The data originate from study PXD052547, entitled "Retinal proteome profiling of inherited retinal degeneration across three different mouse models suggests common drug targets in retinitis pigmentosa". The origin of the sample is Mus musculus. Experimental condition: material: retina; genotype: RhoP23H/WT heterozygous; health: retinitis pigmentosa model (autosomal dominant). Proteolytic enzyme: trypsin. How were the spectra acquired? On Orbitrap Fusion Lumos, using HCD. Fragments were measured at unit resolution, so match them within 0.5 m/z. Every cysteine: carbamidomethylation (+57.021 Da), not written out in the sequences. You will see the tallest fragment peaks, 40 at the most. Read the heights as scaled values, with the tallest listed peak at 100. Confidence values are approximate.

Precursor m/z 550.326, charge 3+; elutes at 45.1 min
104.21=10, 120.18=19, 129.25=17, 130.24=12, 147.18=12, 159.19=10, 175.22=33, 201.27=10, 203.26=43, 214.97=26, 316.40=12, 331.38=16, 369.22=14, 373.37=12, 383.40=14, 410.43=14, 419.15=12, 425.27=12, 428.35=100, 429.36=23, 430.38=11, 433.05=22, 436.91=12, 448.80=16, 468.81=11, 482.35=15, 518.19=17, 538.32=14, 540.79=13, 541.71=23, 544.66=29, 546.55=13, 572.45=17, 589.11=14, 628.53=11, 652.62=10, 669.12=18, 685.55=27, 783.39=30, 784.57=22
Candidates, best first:
#1 KAVQHSNVVINLIGR selected as M+1 (90%)
Modifications: none; Molecular formula: C72H126N24O20; Backbone bonds with an ion: 6 of 14; From protein: NADH dehydrogenase [ubiquinone] 1 alpha subcomplex subunit 9, mitochondrial (Ndufa9, Q9DC69); Neutral mass: 1647.956 Da (M+1 peak)
Labelled peaks: y1 at 175.22 | y6 at 685.55 | b8++ at 433.05 | y5 at 572.45 | b9++ at 482.35 | b7++ at 383.40 | b12++ at 652.62